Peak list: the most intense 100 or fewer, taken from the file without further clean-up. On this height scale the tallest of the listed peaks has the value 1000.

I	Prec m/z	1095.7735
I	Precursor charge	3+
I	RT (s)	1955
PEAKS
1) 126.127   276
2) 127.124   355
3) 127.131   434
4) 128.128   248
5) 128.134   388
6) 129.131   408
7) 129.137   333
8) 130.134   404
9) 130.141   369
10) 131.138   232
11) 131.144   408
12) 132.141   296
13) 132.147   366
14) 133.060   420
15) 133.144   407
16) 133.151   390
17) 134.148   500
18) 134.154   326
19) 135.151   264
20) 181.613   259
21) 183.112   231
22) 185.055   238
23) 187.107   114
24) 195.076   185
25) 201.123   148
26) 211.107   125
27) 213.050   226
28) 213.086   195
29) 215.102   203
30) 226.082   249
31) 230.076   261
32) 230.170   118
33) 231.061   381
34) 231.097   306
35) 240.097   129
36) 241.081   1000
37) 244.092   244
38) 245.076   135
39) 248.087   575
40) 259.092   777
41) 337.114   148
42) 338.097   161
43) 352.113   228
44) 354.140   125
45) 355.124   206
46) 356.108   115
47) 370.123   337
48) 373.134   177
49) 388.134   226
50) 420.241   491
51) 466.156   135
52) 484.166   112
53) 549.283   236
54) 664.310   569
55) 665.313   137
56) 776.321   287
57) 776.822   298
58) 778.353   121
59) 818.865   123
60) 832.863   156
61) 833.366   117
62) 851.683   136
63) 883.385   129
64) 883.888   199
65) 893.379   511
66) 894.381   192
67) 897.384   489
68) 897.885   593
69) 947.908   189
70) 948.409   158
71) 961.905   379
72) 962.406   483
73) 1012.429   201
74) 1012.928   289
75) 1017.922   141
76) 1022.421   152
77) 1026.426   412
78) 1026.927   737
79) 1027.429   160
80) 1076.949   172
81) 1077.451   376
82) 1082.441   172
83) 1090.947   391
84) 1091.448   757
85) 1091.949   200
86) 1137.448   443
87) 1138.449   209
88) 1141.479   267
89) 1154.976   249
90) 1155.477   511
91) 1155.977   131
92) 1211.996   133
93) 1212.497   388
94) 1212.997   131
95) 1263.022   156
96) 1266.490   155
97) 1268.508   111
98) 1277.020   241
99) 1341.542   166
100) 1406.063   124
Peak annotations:
m/z 248.087: y2 +DN
m/z 420.241: b1 +[TMTpro]-D
m/z 549.283: b2 +E
m/z 664.310: b3 +D
m/z 778.353: b4 +N
m/z 893.379: b5 +D
m/z 1022.421: b6 +E
m/z 1137.448: b7 +D
m/z 1266.490: b8 +E
m/z 776.321: b10²⁺ +ER
m/z 832.863: b11²⁺ +L
m/z 897.384: b12²⁺ +E
m/z 961.905: b13²⁺ +E
m/z 1026.426: b14²⁺ +E
m/z 1090.947: b15²⁺ +E
m/z 1154.976: b16²⁺ +Q
m/z 1211.996: b17²⁺ +N
m/z 230.076: y2-H2O
m/z 231.061: y2-NH3
m/z 1017.922: b14-NH3²⁺
m/z 1082.441: b15-NH3²⁺
m/z 355.124: int NEE-H2O
m/z 370.123: int EEE-H2O
m/z 373.134: int NEE
m/z 388.134: int EEE
m/z 126.127: reporter ion
m/z 127.124: reporter ion
m/z 127.131: reporter ion
m/z 128.128: reporter ion
m/z 128.134: reporter ion
m/z 129.131: reporter ion
m/z 129.137: reporter ion
m/z 130.134: reporter ion
m/z 130.141: reporter ion
m/z 131.138: reporter ion
m/z 131.144: reporter ion
m/z 132.141: reporter ion
m/z 132.147: reporter ion
m/z 133.144: reporter ion
m/z 133.151: reporter ion
m/z 134.148: reporter ion
m/z 134.154: reporter ion
m/z 135.151: reporter ion
m/z 665.313: b3 isotope
m/z 776.822: b10²⁺ isotope
m/z 833.366: b11²⁺ isotope
m/z 894.381: b5 isotope
m/z 897.885: b12²⁺ isotope
m/z 962.406: b13²⁺ isotope
m/z 1026.927: b14²⁺ isotope
m/z 1027.429: b14²⁺ 2nd isotope
m/z 1091.448: b15²⁺ isotope
m/z 1091.949: b15²⁺ 2nd isotope
m/z 1138.449: b7 isotope
m/z 1155.477: b16²⁺ isotope
m/z 1155.977: b16²⁺ 2nd isotope
Likeliest peptide: [TMTpro]-DEDNDEDEERLEEEEQNEEEEVDN
Chance of being right: 99%
Precursor mass error: -1.8 ppm
Matched intensity: 65%
Bond coverage: 17 of 23
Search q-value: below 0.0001
Organism: Homo sapiens
Measured neutral mass: 3284.299 Da
Stretches of unproven order: E9-R10, E18-V22, D23-N24

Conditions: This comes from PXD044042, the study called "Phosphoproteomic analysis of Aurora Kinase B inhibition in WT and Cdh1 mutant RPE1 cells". The sample analysed here came from Homo sapiens. Sample conditions: strain: RPE1; material: cells; tmt mix: wild type and Cdh1 mutant, barasertib and untreated. The enzyme used for digestion was trypsin. Instrument: Orbitrap Eclipse, HCD.